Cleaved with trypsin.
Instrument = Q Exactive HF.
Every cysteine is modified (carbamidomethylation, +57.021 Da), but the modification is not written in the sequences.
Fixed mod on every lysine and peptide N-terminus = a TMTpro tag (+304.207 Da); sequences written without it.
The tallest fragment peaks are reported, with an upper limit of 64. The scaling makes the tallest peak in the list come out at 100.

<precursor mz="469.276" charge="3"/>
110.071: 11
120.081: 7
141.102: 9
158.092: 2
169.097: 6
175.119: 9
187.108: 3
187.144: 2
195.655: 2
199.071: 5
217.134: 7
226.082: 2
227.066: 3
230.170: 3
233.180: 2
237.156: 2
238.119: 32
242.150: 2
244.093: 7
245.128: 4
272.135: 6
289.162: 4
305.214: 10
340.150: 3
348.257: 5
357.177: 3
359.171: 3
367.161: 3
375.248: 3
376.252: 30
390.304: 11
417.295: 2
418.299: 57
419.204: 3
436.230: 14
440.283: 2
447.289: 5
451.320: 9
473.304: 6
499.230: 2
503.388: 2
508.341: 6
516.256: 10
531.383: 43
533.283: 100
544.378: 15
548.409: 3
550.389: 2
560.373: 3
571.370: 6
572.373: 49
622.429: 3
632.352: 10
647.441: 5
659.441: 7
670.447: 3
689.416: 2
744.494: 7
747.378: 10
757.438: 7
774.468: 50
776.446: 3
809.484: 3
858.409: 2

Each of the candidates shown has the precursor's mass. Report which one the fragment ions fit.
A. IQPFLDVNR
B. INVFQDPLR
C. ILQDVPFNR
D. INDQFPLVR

C (ILQDVPFNR). Matched b and y ions stand at 3 for A, 2 for B, 10 for C and 2 for D.

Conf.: very strong, 99%
Annotated peaks: imm F 120.081, y1-NH3 158.092, y1 175.119, PF-CO internal 217.134, LQ internal 242.150, QD internal 244.093, PF internal 245.128, y2-NH3 272.135, y2 289.162, whole tag 305.214, LQD internal 357.177, PFN internal 359.171, a1 390.304, b1 418.299, y3-NH3 419.204, y3 436.230, a2 503.388, y4-NH3 516.256, b2 531.383, y4 533.283, y5 632.352, b3 659.441, y6 747.378, b4-NH3 757.438, b4 774.468, y7-NH3 858.409